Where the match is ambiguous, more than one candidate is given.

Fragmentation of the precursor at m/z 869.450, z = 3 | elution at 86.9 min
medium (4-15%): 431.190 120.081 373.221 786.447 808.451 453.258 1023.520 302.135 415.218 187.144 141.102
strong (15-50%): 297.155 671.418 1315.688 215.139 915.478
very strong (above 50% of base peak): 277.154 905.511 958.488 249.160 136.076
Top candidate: LYLTAEPFADGLSEAIEDGKITPR - 90%
PTMs: none
Share of listed intensity explained: 72%
Bond coverage: 7 of 23
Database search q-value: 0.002
Measured neutral mass: 2605.328 Da
Residues the ladder does not order: L1-Y2, L3-E6, P7-L12, S13-I16, G19-I21, T22-R24
Labelled peaks: 120.081 imm F, 136.076 imm Y, 187.144 LT-28 internal, 215.139 LT internal, 249.160 a2, 277.154 b2, 302.135 TAE internal, 373.221 y3, 415.218 LTAE internal, 431.190 PFAD internal, 671.418 y6, 786.447 y7, 915.478 y8, 958.488 y18^2, 1315.688 y12

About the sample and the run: Experimental condition: organism: Medusavirus; material: purified virus particles; extract: whole virion proteins, tryptic digest; genome: AP018495. The proteins had been digested by trypsin. Instrument for these spectra: Q Exactive Plus.